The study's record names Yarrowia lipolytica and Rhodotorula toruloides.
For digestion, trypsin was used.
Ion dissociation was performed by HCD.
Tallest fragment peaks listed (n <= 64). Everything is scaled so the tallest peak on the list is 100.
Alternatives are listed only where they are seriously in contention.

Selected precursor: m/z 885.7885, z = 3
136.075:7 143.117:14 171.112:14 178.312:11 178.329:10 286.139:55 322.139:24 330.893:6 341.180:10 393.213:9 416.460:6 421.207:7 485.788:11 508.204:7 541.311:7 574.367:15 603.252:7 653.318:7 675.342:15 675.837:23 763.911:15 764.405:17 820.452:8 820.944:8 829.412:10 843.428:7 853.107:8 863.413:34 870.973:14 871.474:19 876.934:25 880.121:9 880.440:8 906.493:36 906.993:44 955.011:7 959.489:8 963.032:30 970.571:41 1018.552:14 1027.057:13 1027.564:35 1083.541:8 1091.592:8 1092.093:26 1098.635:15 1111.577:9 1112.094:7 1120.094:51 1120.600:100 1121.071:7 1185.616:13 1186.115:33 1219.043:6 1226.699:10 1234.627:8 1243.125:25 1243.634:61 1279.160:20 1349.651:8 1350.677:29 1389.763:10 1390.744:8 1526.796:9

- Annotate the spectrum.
  574.367 (y5), 970.571 (y9), 485.788 (y9++), 1098.635 (y10), 1226.699 (y11), 1389.763 (y12), 1526.796 (y13), 763.911 (y13++), 820.452 (y14++), 870.973 (y15++), 906.493 (y16++), 963.032 (y17++), 1027.057 (y18++), 1091.592 (y19++), 1120.094 (y20++), 1185.616 (y21++), 1243.125 (y22++), 171.112 (b2), 286.139 (b3), 603.252 (b6), 541.311 (y10-NH3++), 1018.552 (y18-NH3++), 1111.577 (y20-NH3++), 1234.627 (y22-NH3++), 143.117 (a2), 880.121 (precursor-NH3+++), 136.075 (imm(Y)), 871.474 (y15++ isotope), 906.993 (y16++ isotope), 1120.600 (y20++ isotope), 1186.115 (y21++ isotope), 1243.634 (y22++ isotope)

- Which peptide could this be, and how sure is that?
  VADMGEQLATIHYQQPEAVASIRK
Assignment confidence: very high, 99%

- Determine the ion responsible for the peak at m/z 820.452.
  m/z 820.452 is due to y14++, that is, the last 14 residues (IHYQQPEAVASIRK), charge 2+.

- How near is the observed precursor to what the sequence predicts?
  A theoretical m/z of 885.7902 puts the error at -1.9 ppm.

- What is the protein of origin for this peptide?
  Dolichyl-diphosphooligosaccharide--protein glycosyltransferase subunit 1 (FGENESH: predicted gene_3.69, A0A0K3CAT3, Rhodotorula toruloides), residues 219 to 242.